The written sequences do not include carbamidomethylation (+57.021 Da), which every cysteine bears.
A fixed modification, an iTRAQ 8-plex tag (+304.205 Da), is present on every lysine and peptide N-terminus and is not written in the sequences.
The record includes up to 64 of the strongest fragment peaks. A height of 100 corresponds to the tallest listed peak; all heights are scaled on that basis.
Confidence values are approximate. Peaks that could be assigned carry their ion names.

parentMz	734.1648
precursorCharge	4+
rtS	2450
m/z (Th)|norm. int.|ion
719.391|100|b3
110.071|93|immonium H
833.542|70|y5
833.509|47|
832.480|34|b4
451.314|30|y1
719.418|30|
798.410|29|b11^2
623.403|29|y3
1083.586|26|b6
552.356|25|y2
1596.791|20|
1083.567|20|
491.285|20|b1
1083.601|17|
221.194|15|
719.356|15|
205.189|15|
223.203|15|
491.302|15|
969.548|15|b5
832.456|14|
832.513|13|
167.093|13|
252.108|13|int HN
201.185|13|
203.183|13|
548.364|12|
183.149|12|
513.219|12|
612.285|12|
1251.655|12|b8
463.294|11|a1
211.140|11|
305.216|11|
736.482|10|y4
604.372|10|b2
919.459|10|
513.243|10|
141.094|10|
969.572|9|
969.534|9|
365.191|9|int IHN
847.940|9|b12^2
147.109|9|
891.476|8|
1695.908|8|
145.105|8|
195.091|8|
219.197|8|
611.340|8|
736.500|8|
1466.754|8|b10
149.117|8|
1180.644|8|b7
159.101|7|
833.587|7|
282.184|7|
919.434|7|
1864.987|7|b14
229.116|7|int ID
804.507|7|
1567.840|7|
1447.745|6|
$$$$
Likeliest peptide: WIDIHNPATNEVIGHVPLATK (secure)
PTMs: only the fixed ones | Molecular formula: C120[13C]14H213N35[15N]2O36 | Mass error: -2.8 ppm | Backbone bonds with an ion: 17 of 20 | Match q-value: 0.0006 | Species: Felis catus | Order not shown by the fragments: T9-N10, I13-G14, H15-V16

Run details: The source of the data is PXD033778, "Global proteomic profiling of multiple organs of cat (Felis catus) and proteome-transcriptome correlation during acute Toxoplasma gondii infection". Derived from Felis catus. The sample: time: 7 days post-infection. Proteolytic enzyme: trypsin. MS used: TripleTOF 5600.